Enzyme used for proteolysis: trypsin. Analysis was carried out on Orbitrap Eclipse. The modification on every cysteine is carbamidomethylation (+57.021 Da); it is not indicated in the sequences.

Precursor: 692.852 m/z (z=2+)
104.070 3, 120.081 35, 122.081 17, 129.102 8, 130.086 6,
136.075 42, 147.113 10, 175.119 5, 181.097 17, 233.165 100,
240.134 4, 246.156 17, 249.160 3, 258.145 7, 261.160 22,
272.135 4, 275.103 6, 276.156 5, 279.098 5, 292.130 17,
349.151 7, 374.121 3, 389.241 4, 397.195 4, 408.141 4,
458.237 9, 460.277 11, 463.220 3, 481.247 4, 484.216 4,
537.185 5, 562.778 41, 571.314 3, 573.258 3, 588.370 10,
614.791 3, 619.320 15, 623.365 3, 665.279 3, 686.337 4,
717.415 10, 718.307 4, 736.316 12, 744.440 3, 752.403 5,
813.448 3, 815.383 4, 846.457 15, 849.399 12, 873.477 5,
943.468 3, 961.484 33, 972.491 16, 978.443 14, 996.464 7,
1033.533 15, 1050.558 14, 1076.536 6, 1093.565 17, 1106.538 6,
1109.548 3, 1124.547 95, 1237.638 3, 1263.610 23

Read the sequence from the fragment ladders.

The precursor sits at m/z 692.852 with charge 2+, so the neutral mass is 1383.689 Da.

Stepping through the y ions from the C-terminus, beginning from water plus a proton (19.018):
y1 147.113: +128.095 = K
y2 276.156: +129.043 = E
y3 389.241: +113.085 = L/I
y4 460.277: +71.036 = A
y5 588.370: +128.093 = K
y6 717.415: +129.045 = E
y7 846.457: +129.042 = E
y8 961.484: +115.027 = D
y9 1124.547: +163.063 = Y
y10 1237.638: +113.091 = L/I
Last y ion to MH+: 147.06 = F

b series, read from the N-terminus, starting from a proton (1.007):
b2 261.160: +260.153 = a mass that would fit F + L/I
b 996.464: +735.304 = a gap of unknown composition
b 1109.548: +113.084 = L/I
From: last b ion; to: whole peptide (MH+ - H2O); difference: 257.14 = a mass that would fit E + K, or R + T

The matched sequence, FIYDEEKALEK, has a theoretical mass of 1383.692 Da. The steps do not tell L from I, so the letters chosen there are not shown by the ladders.

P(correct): 99%
Identified fragments: 147.113 [y1]; 276.156 [y2]; 389.241 [y3]; 460.277 [y4]; 588.370 [y5]; 717.415 [y6]; 846.457 [y7]; 961.484 [y8]; 481.247 [y8^2]; 1124.547 [y9]; 562.778 [y9^2]; 1237.638 [y10]; 619.320 [y10^2]; 261.160 [b2]; 463.220 [b7^2]; 996.464 [b8]; 1109.548 [b9]; 129.102 [y1-18]; 130.086 [y1-17]; 258.145 [y2-18]; 943.468 [y8-18]; 1106.538 [y9-18]; 233.165 [a2]; 279.098 [YD internal]; 374.121 [DEE internal]; 408.141 [YDE internal]; 537.185 [YDEE internal]; 120.081 [imm F]; 136.075 [imm Y]